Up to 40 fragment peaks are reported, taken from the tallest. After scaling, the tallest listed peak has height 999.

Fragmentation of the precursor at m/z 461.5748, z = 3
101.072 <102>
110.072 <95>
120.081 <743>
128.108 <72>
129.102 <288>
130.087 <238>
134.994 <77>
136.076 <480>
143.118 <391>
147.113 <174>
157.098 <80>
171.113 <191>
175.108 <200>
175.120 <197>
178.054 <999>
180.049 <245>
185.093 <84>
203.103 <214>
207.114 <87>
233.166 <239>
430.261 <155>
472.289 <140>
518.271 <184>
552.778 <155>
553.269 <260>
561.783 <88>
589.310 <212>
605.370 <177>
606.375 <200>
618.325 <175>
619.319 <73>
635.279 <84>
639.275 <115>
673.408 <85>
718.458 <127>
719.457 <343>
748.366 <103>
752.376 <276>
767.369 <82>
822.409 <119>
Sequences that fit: {"FLQNIKDAYDR": "near certain"}
Mods: none
Elemental formula: C62H95N17O19
Calculated mass: 1381.6990 Da
Explained intensity: 32%
Bonds covered: 5 of 10
Precursor neutral mass: 1381.703 Da
Order taken from the database: Q3-I5, D7-D10
Identified fragments: 175.120 -> y1 +R; 639.275 -> y5; 767.369 -> y6 +K; 561.783 -> y9++ +QNI; 618.325 -> y10++ +L; 552.778 -> y9-H2O++; 553.269 -> y9-NH3++; 233.166 -> a2; 101.072 -> Q immonium; 120.081 -> F immonium; 136.076 -> Y immonium

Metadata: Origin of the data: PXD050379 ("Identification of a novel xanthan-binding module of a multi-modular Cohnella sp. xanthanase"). Sample source (organism): Cohnella sp. The sample: strain: 56 VKM B-36720; genome: JAZDQE000000000; material: culture supernatant (secretome); extract: in-gel tryptic digest. Protein cleavage by trypsin. MS instrument: Q Exactive HF | fragmentation: HCD.